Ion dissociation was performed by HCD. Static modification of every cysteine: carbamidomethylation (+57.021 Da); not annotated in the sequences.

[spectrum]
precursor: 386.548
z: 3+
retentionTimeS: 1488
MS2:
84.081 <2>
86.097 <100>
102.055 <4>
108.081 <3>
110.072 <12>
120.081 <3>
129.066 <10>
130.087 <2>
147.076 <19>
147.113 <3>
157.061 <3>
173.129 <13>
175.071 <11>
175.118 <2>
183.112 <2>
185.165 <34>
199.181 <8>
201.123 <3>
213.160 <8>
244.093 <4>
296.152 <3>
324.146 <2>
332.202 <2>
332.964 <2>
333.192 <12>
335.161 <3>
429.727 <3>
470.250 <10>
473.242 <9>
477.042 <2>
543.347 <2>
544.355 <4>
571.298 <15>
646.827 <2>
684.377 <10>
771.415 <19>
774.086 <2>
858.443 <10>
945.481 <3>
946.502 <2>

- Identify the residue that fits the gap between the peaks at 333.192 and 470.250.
  Subtraction gives 137.058, which matches the residue mass of histidine (H) (137.059).

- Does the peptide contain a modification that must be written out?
  None to report.

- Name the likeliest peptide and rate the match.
  - VLSSSLTHWK [very strong, 99%]

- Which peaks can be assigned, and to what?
  84.08 → imm. K-NH3
86.10 → imm. L/I
110.07 → imm. H
130.09 → y1-NH3
147.08 → int SS-CO
147.11 → y1
157.06 → int SS-H2O
173.13 → int LS-CO
175.07 → int SS
183.11 → int LS-H2O
185.17 → a2
201.12 → int LS
213.16 → b2
296.15 → int HW-CO
324.15 → int HW
333.19 → y2
429.73 → y7++
470.25 → y3
473.24 → y8++
571.30 → y4
684.38 → y5
771.42 → y6
858.44 → y7
945.48 → y8